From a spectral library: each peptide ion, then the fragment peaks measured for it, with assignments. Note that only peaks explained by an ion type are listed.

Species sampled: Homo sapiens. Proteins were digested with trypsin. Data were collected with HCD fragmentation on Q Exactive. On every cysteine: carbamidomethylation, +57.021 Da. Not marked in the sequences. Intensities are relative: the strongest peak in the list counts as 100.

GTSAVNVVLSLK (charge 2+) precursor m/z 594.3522
-----
84.0808 (10) (immonium K-NH3),
86.0964 (12) (immonium L/I),
129.1021 (16) (y1-H2O),
130.0860 (14) (y1-NH3),
131.0811 (59) (a2),
141.0652 (22) (b2-H2O),
147.1122 (38) (y1),
159.0759 (62) (b2),
186.1235 (20) (int. VN-CO),
213.1586 (6) (int. VL),
214.1178 (51) (int. VN),
228.0971 (77) (b3-H2O),
240.1328 (13) (int. SAV-H2O),
246.1073 (7) (b3),
258.1446 (12) (int. SAV),
260.1958 (19) (y2),
282.1789 (7) (int. VLS-H2O),
285.1538 (8) (int. AVN),
289.1494 (6) (a4),
299.1339 (48) (b4-H2O),
300.1902 (8) (int. VLS),
313.1859 (49) (int. VNV),
317.1445 (17) (b4),
347.2277 (58) (y3),
372.1845 (12) (int. SAVN),
384.2214 (8) (int. AVNV),
412.2537 (10) (int. VNVV),
426.2726 (13) (int. NVVL),
460.3114 (62) (y4),
506.3126 (6) (y10-H2O++),
513.2262 (6) (b6-NH3),
559.3794 (60) (y5),
658.4481 (38) (y6),
772.4899 (100) (y7),
871.5580 (58) (y8),
942.5953 (21) (y9),
1029.6256 (25) (y10)
-----
ID confidence: 99%

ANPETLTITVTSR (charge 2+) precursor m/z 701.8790
-----
158.0917 (8) (a2),
169.0602 (14) (b2-NH3),
175.1182 (36) (y1),
186.0865 (21) (b2),
310.1392 (26) (int. PET-H2O),
328.1488 (42) (int. PET),
363.1965 (11) (y3),
441.2350 (9) (int. PETL),
462.2649 (12) (y4),
563.3149 (46) (y5),
600.3318 (17) (y11-H2O++),
676.3959 (47) (y6),
777.4434 (100) (y7),
890.5280 (47) (y8),
991.5745 (85) (y9),
1102.6034 (10) (y10-H2O),
1120.6151 (27) (y10),
1217.6674 (35) (y11)
-----
ID confidence: 99%

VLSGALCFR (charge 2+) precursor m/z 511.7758
-----
72.0811 (44) (immonium V),
86.0966 (100) (immonium L/I),
101.0707 (4) (int. GA-CO),
120.0806 (44) (immonium F),
129.0657 (4) (int. GA),
145.0603 (6) (int. SG),
157.1333 (15) (int. AL-CO),
158.0916 (5) (y1-NH3),
173.1279 (24) (int. LS-CO),
175.1191 (16) (y1),
185.1277 (5) (int. AL),
185.1644 (56) (a2),
198.0868 (4) (int. SGA-H2O),
201.1228 (11) (int. LS),
213.1592 (16) (b2),
216.0972 (7) (int. SGA),
322.1854 (5) (y2),
465.1884 (6) (y3-NH3),
482.2164 (7) (y3),
595.3004 (11) (y4),
666.3360 (7) (y5),
723.3590 (15) (y6),
810.3903 (77) (y7),
906.4438 (5) (y8-NH3)
-----
ID confidence: 99%